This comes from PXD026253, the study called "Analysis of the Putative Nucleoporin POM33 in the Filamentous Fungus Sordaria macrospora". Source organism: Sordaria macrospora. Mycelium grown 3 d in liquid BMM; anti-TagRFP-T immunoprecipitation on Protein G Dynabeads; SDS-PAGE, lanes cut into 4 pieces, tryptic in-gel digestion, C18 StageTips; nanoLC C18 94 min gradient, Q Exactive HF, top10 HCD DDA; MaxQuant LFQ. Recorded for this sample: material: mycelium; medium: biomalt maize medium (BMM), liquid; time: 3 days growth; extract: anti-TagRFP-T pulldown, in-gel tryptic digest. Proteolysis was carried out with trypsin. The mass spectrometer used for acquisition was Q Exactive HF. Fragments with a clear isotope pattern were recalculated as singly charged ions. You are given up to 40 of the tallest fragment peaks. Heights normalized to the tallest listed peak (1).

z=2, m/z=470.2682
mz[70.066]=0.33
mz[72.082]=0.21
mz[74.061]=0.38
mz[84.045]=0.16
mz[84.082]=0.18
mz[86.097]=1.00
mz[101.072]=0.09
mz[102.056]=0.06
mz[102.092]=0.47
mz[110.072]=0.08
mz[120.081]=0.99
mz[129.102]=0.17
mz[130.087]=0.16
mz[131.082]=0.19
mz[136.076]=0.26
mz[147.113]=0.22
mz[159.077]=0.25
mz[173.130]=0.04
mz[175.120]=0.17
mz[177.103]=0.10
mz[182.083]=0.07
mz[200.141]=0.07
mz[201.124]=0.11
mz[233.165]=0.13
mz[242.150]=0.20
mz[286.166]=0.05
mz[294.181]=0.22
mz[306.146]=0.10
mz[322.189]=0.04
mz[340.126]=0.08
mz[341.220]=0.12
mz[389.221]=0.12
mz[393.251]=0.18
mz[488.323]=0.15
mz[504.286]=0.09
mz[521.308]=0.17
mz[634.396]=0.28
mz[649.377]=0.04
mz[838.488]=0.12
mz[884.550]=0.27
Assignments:
147.113 → y1 +K
294.181 → y2 +F
393.251 → y3 +V
521.308 → y4 +Q
634.396 → y5 +L
838.488 → y7 +GF
159.077 → b2 +TG
306.146 → b3 +F
129.102 → y1-18
130.087 → y1-17
504.286 → y4-17
74.061 → a1
131.082 → a2
242.150 → internal LQ
341.220 → internal LQV
389.221 → internal FLQ
72.082 → immonium V
84.045 → immonium Q-17
84.082 → immonium K-17
86.097 → immonium L/I
101.072 → immonium Q
120.081 → immonium F
Peptide: TGFLQVFK
Probability correct: 99%
Mods: none
Calculated monoisotopic mass: 938.5226 Da
Precursor error: -0.8 ppm
Cleavages seen: 7 of 7
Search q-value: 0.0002
Protein: Uncharacterized protein (SMACR_07956, A0A8S8ZUN1)
Location: 236-243
Species: Sordaria macrospora
Measured neutral mass: 938.522 Da
Stretches of unproven order: none